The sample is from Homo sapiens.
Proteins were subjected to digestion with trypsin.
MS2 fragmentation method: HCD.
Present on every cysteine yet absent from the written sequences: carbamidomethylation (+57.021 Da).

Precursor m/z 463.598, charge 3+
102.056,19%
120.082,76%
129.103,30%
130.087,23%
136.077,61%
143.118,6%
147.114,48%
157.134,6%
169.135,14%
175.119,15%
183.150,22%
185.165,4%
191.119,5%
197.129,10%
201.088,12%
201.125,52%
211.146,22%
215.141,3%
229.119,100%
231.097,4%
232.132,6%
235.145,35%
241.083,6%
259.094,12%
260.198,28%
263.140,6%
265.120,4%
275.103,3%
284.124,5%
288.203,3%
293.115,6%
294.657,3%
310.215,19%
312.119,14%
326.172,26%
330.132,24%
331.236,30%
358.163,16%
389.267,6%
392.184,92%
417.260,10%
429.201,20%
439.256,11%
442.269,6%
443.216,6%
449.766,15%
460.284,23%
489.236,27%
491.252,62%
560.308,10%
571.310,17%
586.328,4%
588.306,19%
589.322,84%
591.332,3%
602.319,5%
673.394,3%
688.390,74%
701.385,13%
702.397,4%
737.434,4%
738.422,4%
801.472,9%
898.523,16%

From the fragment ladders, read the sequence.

The precursor ion at m/z 463.598 carries charge 3+, so its neutral mass is 1387.772 Da.

y ladder (C-terminus first), start = water + proton (19.018):
y1 147.114: +128.096 = K
y2 260.198: +113.084 = L/I
y3 331.236: +71.038 = A
y5 589.322: +258.086 = possibly E + E
y6 688.390: +99.068 = V
y7 801.472: +113.082 = L/I
y8 898.523: +97.051 = P
Interval from the last y ion to the full peptide (MH+): 490.26 = an unread stretch

Here is the b series, read from the N-terminus and starting from a proton (1.007):
b2 229.119: +228.112 = a gap, perhaps D + L/I, or E + V, or M + P
b3 392.184: +163.065 = Y
b4 491.252: +99.068 = V
b5 588.306: +97.054 = P
b6 701.385: +113.079 = L/I

That gives (228.112 Da)YVPLV(258.086 Da)ALK; these steps do not settle the rest. Each L may be isoleucine.

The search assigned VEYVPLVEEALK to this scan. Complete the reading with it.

VE weighs 228.111, for the gap of 228.112.
EE weighs 258.085, for the gap of 258.086.
The peptide's calculated mass is 1387.760 Da.

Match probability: 0.99
Fragment matches:
y1 147.114
y2 260.198
y3 331.236
y5 589.322
y6 688.390
y7 801.472
y8 898.523
y8++ 449.766
b2 229.119
b3 392.184
b4 491.252
b5 588.306
b6 701.385
y1-H2O 129.103
y1-NH3 130.087
y4-H2O 442.269
y5-H2O 571.310
a2 201.125
a5 560.308
a6 673.394
internal VP-CO 169.135
internal PL-CO 183.150
internal VP 197.129
internal EA 201.088
internal PL 211.146
internal EE-CO 231.097
internal YV-CO 235.145
internal EE-H2O 241.083
internal EE 259.094
internal YV 263.140
internal EY-CO 265.120
internal EY-H2O 275.103
internal EY 293.115
internal VPL 310.215
internal EEA-H2O 312.119
internal EEA 330.132
internal VEE 358.163
internal VEEA 429.201
internal PLVE 439.256
internal EEAL 443.216
internal EYVP 489.236
imm. E 102.056
imm. Y 136.077